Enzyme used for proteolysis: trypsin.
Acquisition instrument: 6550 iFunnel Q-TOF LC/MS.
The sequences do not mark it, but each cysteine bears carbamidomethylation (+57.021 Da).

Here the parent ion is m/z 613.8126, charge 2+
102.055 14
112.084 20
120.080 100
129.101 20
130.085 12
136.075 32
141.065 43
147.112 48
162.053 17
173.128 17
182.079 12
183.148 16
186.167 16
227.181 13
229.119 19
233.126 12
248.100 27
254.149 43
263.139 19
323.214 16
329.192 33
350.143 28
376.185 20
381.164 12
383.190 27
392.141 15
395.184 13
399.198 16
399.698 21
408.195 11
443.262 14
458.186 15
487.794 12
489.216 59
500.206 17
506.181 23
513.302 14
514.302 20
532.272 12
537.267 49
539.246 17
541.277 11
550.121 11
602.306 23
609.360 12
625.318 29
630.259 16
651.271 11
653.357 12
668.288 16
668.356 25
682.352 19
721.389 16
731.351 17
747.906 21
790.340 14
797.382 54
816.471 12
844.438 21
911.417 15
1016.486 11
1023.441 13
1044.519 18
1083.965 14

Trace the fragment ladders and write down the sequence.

The precursor sits at m/z 613.8126 with charge 2+, so the neutral mass is 1225.611 Da.

y-ion series, C-terminus onward, starting at 19.018 (water plus a proton):
y? 329.192: +310.174 = residues not identified by this step
y? 489.216: +160.024 = C(+57.02)
y? 602.306: +113.090 = L/I
y? 731.351: +129.045 = E
y? 844.438: +113.087 = L/I
Last y -> MH+ (whole peptide): 382.18 = residues not identified by this step

b ladder as read from the N-terminus, with a proton (1.007) as the base:
b1 141.065: +140.058 = P with the terminal +43.01
b2 254.149: +113.084 = L/I
b3 383.190: +129.041 = E
b5 625.318: +242.128 = possibly E + L/I, or K + N (order not shown)

Combined: [Carbamyl]-PLELELC[gap 310.174]. These steps give only the mass of each gap. Read L as L or I.

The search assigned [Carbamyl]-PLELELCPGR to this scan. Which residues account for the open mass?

- PGR: calculated 310.175, observed 310.174
The whole peptide comes to 1225.613 Da, against 1225.611 measured.

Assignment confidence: high, 85%
Ions assigned: 329.192 = y3+, 489.216 = y4+, 602.306 = y5+, 731.351 = y6+, 844.438 = y7+, 141.065 = b1+, 254.149 = b2+, 383.190 = b3+, 625.318 = b5+, 102.055 = imm(E)